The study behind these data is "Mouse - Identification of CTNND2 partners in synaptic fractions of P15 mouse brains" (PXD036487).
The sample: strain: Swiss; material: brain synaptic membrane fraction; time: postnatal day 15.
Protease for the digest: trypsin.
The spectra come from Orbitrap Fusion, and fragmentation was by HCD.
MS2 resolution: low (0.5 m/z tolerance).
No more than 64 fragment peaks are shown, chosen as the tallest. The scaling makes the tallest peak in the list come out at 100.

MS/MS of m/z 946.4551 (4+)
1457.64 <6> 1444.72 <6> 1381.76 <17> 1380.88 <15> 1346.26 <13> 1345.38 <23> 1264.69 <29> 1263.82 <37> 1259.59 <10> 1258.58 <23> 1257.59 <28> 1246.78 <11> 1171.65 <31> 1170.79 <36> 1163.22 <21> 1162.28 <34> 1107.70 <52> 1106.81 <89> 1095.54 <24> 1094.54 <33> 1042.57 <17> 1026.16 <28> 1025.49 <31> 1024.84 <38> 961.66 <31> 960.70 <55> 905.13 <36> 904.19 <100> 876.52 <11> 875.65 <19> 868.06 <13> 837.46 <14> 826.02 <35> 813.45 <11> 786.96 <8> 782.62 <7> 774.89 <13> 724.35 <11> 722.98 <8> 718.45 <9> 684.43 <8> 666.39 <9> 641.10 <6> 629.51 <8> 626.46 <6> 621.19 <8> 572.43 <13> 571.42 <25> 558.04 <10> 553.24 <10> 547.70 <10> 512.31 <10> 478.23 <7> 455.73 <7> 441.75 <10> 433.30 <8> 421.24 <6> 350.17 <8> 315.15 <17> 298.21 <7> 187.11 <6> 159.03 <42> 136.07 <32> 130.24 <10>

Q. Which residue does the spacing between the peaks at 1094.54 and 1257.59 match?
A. Observed difference: 163.05. Matching residue: tyrosine (Y). Residue mass: 163.06.

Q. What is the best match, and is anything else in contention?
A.
  SAHGLSGNWLAYWQYEIGVSQQDAHFHFHQIR (0.99)

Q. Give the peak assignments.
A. 837.46 [y(6)] | 718.45 [y(11)^2] | 782.62 [y(12)^2] | 826.02 [y(13)^2] | 875.65 [y(14)^2] | 904.19 [y(15)^2] | 960.70 [y(16)^2] | 1024.84 [y(17)^2] | 1170.79 [y(19)^2] | 1263.82 [y(20)^2] | 1345.38 [y(21)^2] | 1380.88 [y(22)^2] | 724.35 [b(8)] | 455.73 [b(9)^2] | 512.31 [b(10)^2] | 1094.54 [b(11)] | 547.70 [b(11)^2] | 1257.59 [b(12)] | 629.51 [b(12)^2] | 868.06 [b(15)^2] | 553.24 [y(4) or b(6)] | 1106.81 [y(18)^2 or y(27)^3] | 136.07 [imm. Y] | 1095.54 [b(11) 13C] | 1258.58 [b(12) 13C]

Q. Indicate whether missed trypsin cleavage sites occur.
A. No missed sites.

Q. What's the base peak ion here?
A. m/z 904.19: y(15)^2, the last 15 residues (GVSQQDAHFHFHQIR), charge 2+.

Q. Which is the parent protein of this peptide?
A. WD repeat-containing protein 81 (Wdr81, Q5ND34), residues 1602 to 1633.